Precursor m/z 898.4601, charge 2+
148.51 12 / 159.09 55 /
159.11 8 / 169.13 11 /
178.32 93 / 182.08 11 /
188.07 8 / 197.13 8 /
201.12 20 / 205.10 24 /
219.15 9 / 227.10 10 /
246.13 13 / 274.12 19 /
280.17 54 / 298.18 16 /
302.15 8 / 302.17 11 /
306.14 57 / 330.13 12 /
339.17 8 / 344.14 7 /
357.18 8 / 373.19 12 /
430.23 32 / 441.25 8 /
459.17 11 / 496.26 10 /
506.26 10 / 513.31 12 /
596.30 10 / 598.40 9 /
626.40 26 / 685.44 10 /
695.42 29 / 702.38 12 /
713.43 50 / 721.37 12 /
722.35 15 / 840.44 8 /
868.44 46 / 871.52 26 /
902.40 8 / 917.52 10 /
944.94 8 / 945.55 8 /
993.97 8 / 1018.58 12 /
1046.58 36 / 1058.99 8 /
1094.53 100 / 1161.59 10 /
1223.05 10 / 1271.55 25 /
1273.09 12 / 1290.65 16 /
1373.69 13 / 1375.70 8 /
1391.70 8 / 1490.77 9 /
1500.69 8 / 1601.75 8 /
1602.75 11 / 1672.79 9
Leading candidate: C[+57.0215]LVKGYFPEPVTVTW - 99%
PTMs: carbamidomethylation on C1; Calculated monoisotopic mass: 1794.9015 Da; Intensity explained: 44%; Observed mass: 1794.906 Da; Peptide ends: one end was not made by the enzyme; Residues the ladder does not order: C1-L2, K4-Y6, P8-E9
Interpreted peaks: {"159.09": "immonium W", "205.10": "y1", "246.13": "a2", "274.12": "b2", "280.17": "int(PVT-H2O)", "298.18": "int(PVT)", "302.17": "int(TVT)", "306.14": "y2", "373.19": "b3", "496.26": "int(KGYF)", "506.26": "y4", "596.30": "b10 2+", "702.38": "y6", "721.37": "b6", "840.44": "a7", "868.44": "b7", "1094.53": "b9", "1290.65": "b11", "1373.69": "b12-H2O", "1391.70": "b12", "1490.77": "b13"}

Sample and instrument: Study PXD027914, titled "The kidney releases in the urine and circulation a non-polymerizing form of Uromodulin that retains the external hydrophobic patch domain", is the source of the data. Sample: Homo sapiens. Experimental condition: method: Orbitrap Fusion Lumos, chymotrypsin digest, EThcD. The sample was digested using chymotrypsin. Peptide fragmentation: HCD.